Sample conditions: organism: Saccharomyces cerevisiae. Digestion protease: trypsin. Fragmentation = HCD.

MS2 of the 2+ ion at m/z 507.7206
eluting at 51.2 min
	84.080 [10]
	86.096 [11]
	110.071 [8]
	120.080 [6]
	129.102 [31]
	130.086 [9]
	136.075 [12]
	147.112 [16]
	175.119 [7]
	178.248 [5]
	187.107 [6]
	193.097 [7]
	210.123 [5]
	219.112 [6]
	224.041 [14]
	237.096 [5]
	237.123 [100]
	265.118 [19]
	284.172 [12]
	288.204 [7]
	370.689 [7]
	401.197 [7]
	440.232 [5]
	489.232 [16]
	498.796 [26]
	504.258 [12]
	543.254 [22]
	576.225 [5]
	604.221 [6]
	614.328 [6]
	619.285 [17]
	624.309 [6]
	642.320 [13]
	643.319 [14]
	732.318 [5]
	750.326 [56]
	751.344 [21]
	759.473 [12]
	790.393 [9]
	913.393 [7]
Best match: TYMDGYHK
Match confidence: 0.99
Modified residues: none
Precursor error: -1.0 ppm
Matched intensity: 56%
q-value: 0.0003
Measured neutral mass: 1013.427 Da
Order not fixed by the main ion series: G5-Y6
Explained peaks: 147.112 y1; 284.172 y2; 504.258 y4; 619.285 y5; 750.326 y6; 913.393 y7; 265.118 b2; 129.102 y1-H2O; 130.086 y1-NH3; 732.318 y6-H2O; 237.123 a2; 84.080 imm. K-NH3; 110.071 imm. H; 136.075 imm. Y